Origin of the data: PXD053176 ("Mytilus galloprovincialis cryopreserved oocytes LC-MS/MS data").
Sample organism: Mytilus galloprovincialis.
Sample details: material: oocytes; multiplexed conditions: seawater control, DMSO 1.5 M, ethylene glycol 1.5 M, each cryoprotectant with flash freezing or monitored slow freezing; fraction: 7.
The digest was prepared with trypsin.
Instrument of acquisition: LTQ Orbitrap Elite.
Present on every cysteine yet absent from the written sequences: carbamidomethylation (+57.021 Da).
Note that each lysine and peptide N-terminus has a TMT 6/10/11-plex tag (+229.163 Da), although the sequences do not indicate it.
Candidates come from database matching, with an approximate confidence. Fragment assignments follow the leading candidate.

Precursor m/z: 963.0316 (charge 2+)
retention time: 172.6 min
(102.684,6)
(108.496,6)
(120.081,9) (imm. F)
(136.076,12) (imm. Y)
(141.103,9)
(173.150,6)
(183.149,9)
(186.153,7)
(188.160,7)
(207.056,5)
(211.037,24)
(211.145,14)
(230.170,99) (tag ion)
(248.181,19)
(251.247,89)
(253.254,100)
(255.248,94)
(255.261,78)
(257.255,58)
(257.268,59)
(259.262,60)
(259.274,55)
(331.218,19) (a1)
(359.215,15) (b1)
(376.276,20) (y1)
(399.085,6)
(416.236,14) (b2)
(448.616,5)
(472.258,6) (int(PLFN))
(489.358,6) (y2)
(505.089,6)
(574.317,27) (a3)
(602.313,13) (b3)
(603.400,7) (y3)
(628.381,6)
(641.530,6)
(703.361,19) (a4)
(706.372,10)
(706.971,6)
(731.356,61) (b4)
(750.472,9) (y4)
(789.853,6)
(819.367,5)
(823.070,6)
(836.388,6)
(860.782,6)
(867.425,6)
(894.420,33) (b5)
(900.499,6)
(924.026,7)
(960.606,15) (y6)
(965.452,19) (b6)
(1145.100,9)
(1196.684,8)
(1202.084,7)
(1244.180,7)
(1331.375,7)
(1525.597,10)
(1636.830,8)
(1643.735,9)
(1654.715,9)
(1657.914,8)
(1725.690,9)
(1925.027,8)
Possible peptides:
- EGWEYAPLFNLK (0.99)
Molecular formula: C87[13C]8H139N17[15N]2O23
Calculated monoisotopic mass: 1924.0500 Da
Explained intensity: 31%
Cleavages seen: 10 of 11
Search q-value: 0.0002
Observed mass: 1924.049 Da